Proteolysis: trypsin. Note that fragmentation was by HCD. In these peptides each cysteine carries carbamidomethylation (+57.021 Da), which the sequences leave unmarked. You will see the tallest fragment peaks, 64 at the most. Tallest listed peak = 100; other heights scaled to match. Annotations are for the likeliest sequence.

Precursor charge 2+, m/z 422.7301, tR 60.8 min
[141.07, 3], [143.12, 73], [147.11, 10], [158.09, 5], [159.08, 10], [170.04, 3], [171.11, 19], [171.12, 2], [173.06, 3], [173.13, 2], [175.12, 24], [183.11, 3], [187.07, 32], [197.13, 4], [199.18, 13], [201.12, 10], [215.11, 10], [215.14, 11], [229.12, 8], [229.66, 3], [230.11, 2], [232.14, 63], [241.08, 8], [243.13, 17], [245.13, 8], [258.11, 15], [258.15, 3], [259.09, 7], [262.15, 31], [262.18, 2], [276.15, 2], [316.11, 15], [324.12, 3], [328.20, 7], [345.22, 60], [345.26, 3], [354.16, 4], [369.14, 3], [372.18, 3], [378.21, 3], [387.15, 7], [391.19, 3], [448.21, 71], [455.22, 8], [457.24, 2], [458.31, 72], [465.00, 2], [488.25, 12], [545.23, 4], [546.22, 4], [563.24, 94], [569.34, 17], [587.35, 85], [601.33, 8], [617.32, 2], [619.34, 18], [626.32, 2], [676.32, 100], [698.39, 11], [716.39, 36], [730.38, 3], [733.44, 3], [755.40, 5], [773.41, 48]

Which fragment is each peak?
y1 = 175.12, y2 = 232.14, y3 = 345.22, y4 = 458.31, y4^2+ = 229.66, y5 = 587.35, y6 = 716.39, y7 = 773.41, b3 = 258.11, b4 = 387.15, y1-17 = 158.09, y2-17 = 215.11, y3-17 = 328.20, y5-18 = 569.34, y6-18 = 698.39, y7-18 = 755.40, y7-18^2+ = 378.21, b4-18 = 369.14, a3 = 230.11, int. LG-28 = 143.12, int. GE-28 = 159.08, int. LG = 171.11, int. GE = 187.07, int. EL-28 = 215.14, int. EE-18 = 241.08, int. EL = 243.13, int. EE = 259.09, int. GEE = 316.11

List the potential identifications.
AGEELLGR (prob. 0.99)

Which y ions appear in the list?
y1, y2, y3, y4, y5, y6 and y7.

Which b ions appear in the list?
b3 and b4.

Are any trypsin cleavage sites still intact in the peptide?
There are none.